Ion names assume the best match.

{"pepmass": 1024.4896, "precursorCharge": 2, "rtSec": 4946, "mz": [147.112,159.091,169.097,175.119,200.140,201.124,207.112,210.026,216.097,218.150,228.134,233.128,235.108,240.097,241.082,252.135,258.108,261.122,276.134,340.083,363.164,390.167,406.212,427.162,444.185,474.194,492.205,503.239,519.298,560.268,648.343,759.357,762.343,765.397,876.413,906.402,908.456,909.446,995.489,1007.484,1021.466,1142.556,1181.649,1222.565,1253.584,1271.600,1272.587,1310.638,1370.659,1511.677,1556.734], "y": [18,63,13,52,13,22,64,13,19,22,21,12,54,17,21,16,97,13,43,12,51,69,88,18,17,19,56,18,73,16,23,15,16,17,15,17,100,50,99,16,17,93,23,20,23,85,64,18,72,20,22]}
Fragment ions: 147.112 [y1+], 159.091 [imm. W], 200.140 [y2-H2O+], 201.124 [y2-NH3+], 207.112 [a2+], 218.150 [y2+], 233.128 [int PY-CO], 235.108 [b2+], 240.097 [int QE-H2O], 258.108 [int QE], 261.122 [int PY], 276.134 [int FQ], 363.164 [b3+], 390.167 [int PYE], 406.212 [y4+], 444.185 [int QEW], 474.194 [b4-H2O+], 492.205 [b4+], 519.298 [y5+], 560.268 [int PYEIG], 648.343 [y6+], 759.357 [b6-H2O+], 906.402 [b7+], 908.456 [y8+], 995.489 [y9+], 1142.556 [y10+], 1253.584 [y11-H2O+], 1271.600 [y11+], 1370.659 [y12+], 1511.677 [b12-H2O+], 1556.734 [y13+]
Best candidate: SFQEWVEFSPYEIGMAK - fairly high, 90%
Mods: none; Chemical formula: C96H134N20O28S; Mass error: +12.2 ppm; Matched intensity: 75%; Measured neutral mass: 2046.965 Da

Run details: Species of origin: Dreissena polymorpha. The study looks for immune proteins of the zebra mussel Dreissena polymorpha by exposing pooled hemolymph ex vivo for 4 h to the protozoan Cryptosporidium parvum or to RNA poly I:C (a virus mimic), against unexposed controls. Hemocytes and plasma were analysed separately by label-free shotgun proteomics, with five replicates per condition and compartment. Proteins were subjected to digestion with trypsin. Instrument for these spectra: Q Exactive HF.